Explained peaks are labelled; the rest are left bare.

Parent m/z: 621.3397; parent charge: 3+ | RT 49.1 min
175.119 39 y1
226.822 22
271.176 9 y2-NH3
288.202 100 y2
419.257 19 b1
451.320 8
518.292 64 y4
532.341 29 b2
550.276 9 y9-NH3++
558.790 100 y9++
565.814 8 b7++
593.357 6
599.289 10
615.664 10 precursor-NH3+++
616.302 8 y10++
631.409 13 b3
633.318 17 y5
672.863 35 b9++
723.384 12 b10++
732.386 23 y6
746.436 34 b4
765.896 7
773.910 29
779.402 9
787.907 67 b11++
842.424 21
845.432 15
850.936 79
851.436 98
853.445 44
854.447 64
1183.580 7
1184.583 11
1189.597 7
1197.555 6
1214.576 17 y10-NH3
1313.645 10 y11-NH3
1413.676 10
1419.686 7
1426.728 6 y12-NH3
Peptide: [TMTpro]-NLVDNNRVDTEIR, 99%
Mods: a TMTpro tag on the N-terminus; Formula: C71[13C]7H133N23[15N]2O27; Precursor mass error: -0.3 ppm; Explained intensity: 58%; Cleavages seen: 10 of 12; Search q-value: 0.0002; Measured neutral mass: 1860.997 Da; Order not fixed by the main ion series: N5-R7

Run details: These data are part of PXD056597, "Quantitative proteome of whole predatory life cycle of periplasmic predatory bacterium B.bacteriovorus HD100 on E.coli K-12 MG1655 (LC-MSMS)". The biological source of the sample is Bdellovibrio bacteriovorus HD100. The sample: strain: HD100 and K-12 MG1655; material: cell pellet; genotype: wild type; medium: Ca/HEPES buffer. Enzymatic digestion was performed using trypsin. Note that the instrument was Orbitrap Fusion Lumos.